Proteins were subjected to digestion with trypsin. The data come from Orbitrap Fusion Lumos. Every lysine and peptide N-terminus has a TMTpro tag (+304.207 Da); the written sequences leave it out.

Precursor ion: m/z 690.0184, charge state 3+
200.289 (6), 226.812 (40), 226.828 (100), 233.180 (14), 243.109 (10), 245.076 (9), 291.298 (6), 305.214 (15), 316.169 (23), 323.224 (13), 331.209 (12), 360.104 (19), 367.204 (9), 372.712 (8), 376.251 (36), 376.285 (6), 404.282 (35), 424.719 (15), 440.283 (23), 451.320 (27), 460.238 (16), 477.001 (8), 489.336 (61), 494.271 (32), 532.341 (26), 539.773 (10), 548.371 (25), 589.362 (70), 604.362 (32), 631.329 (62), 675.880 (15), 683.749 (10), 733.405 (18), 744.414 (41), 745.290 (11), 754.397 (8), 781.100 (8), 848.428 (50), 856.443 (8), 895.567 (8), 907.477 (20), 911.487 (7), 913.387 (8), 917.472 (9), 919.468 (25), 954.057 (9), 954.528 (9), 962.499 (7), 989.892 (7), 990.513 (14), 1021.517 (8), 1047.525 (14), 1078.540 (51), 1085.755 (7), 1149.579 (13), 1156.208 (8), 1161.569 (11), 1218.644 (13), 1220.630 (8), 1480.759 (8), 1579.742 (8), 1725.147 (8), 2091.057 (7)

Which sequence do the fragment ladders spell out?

The precursor m/z of 690.0184 at charge 3+ translates to a neutral mass of 2067.033 Da.

y fragments, read from the C-terminus, starting with one water and one proton (19.018):
y 331.209: +312.191 = tentatively R + R
y 494.271: +163.062 = Y
y 631.329: +137.058 = H
y 744.414: +113.085 = L/I
y 907.477: +163.063 = Y
y 1021.517: +114.040 = N
y 1078.540: +57.023 = G
y 1149.579: +71.039 = A
From the last y ion to the whole peptide (MH+): 918.46 = residues left unassigned

b series (read from the N-terminus; start 1.007, a proton):
b1 376.251: +375.244 = A with the terminal +304.21
b2 489.336: +113.085 = L/I
b3 604.362: +115.026 = tentatively D
b4 733.405: +129.043 = E
b5 848.428: +115.023 = D
b6 919.468: +71.040 = A
b7 990.513: +71.045 = A
b8 1047.525: +57.012 = G
b9 1161.569: +114.044 = N

Sequence with mass gaps: AL[gap 115.026]EDAAGNYLHY[gap 312.191]. Leu and Ile weigh the same, so both are written L.

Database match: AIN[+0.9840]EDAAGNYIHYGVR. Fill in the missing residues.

N[+0.9840] accounts for the 115.026 gap (calc. 115.027).
GVR accounts for the 312.191 gap (calc. 312.191).
The peptide's calculated mass is 2067.035 Da.

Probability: 99%
Ion assignments:
331.209 y(3)
494.271 y(4)
631.329 y(5)
316.169 y(5)^2
744.414 y(6)
372.712 y(6)^2
907.477 y(7)
1021.517 y(8)
1078.540 y(9)
539.773 y(9)^2
1149.579 y(10)
376.251 b(1)
489.336 b(2)
604.362 b(3)
733.405 b(4)
848.428 b(5)
919.468 b(6)
990.513 b(7)
1047.525 b(8)
1161.569 b(9)
243.109 internal AGN
245.076 internal N[+0.9840]E
360.104 internal N[+0.9840]ED
305.214 cleaved tag